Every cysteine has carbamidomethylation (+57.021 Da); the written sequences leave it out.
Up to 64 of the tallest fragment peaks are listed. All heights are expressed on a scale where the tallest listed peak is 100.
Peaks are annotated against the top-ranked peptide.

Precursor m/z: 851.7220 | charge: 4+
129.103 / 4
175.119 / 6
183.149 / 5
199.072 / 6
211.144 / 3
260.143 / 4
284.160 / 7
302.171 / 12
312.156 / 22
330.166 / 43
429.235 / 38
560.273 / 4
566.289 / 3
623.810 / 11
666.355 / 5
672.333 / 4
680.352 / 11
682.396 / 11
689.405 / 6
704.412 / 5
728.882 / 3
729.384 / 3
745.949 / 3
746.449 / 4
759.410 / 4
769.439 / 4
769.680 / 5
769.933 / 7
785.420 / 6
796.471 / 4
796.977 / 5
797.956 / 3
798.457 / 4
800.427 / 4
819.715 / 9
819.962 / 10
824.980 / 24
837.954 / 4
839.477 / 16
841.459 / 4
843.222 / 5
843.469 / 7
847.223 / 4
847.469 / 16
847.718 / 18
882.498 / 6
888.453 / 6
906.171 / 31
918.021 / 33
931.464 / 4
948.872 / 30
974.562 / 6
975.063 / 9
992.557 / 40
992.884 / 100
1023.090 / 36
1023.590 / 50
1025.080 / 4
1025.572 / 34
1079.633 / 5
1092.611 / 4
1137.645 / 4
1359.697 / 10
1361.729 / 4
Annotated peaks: y1 +R 175.119, y6 704.412, y11^2+ 689.405, y12^2+ +L 745.949, y13^2+ +T 796.471, y14^2+ +G 824.980, y15^2+ +W 918.021, y16^2+ +I 974.562, y17^2+ +P 1023.090, y17^3+ 682.396, y18^2+ +I 1079.633, y21^3+ +SRD 839.477, y22^3+ +E 882.498, y23^3+ +A 906.171, y24^3+ +K 948.872, y25^3+ +M 992.557, y26^3+ +V 1025.572, b3 +[Acetyl]-SSI 330.166, b4 +V 429.235, b5 +M 560.273, b7 +KA 759.410, b8 +E 888.453, b11^2+ +SRD 623.810, b12 +I 1359.697, b12^2+ 680.352, b13^2+ +P 728.882, b14^2+ +I 785.420, b2-H2O 199.072, b3-H2O 312.156, a3 302.171, precursor-H2O^4+ 847.223, precursor-NH3^4+ 847.469, IP-CO internal 183.149, IP internal 211.144, MK internal 260.143, b13^2+ iso1 729.384, y12^2+ iso1 746.449, y13^2+ iso1 796.977, precursor-NH3^4+ iso1 847.718, y16^2+ iso1 975.063, y25^3+ iso1 992.884, y17^2+ iso1 1023.590
Peptide call: [Acetyl]-SSIVMKAESRDIPIWGTLIQYIRPVFVSR (confidence 0.99)
Mods: acetylation on the N-terminus | Molecular formula: C156H251N41O42S | Matched intensity: 86% | Bond coverage: 16 of 28 | Species: Homo sapiens | Precursor neutral mass: 3402.859 Da | Stretches of unproven order: S1-I3, S9-D11, I19-R23, P24-S28

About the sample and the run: The sample was obtained from Homo sapiens. Fragmentation method: HCD.